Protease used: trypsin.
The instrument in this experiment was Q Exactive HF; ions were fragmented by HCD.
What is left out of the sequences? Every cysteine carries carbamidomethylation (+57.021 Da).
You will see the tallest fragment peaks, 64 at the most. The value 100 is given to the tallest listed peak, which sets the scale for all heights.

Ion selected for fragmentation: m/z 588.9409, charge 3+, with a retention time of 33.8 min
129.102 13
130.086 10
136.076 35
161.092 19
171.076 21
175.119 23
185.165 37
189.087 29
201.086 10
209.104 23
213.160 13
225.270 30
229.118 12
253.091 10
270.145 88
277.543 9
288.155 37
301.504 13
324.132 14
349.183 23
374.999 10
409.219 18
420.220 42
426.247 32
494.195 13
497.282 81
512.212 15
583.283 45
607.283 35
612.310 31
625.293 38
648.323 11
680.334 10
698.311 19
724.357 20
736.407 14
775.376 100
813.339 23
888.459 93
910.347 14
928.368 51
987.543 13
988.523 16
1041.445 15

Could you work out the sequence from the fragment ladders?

Since the precursor at m/z 588.9409 has charge 3+, its neutral mass is 1763.801 Da.

The y series goes from the C-terminus, and its starting value is water plus a proton (19.018):
y1 175.119: +156.101 = R
y3 349.183: +174.064 = possibly S + S
y4 420.220: +71.037 = A
y5 583.283: +163.063 = Y
y6 698.311: +115.028 = D
y7 813.339: +115.028 = D
y8 928.368: +115.029 = D
y9 1041.445: +113.077 = L/I
The whole peptide (MH+) lies 723.36 above the last y ion, matching an open gap

Series: b; read from: N-terminus; start: a proton (1.007):
b2 209.104: +208.097 = possibly A + H (order not shown)
b3 324.132: +115.028 = D
b5 512.212: +188.080 = possibly G + M, or S + T (order not shown)
b6 625.293: +113.081 = L/I
b7 724.357: +99.064 = V

Sequence with mass gaps: [208.097]D[188.080]LVLDDDYA[174.064]R. L is written for L/I.

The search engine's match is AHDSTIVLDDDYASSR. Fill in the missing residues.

208.097 Da is AH, whose residues add up to 208.096.
188.080 Da is ST, whose residues add up to 188.080.
174.064 Da is SS, whose residues add up to 174.064.
Whole peptide: calculated 1763.796 Da, measured 1763.801.

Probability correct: 99%
Matched peaks: 136.076 -> imm(Y); 175.119 -> y1; 209.104 -> b2; 324.132 -> b3; 349.183 -> y3; 420.220 -> y4; 494.195 -> b5-H2O; 512.212 -> b5; 583.283 -> y5; 607.283 -> b6-H2O; 625.293 -> b6; 698.311 -> y6; 724.357 -> b7; 813.339 -> y7; 910.347 -> y8-H2O; 928.368 -> y8; 1041.445 -> y9
Further peaks fit a co-eluting peptide: TSVLYDAPGPR/2 at m/z 588.31, with 189.087 -> b2; 288.155 -> b3; 426.247 -> y4; 497.282 -> y5; 612.310 -> y6; 775.376 -> y7; 888.459 -> y8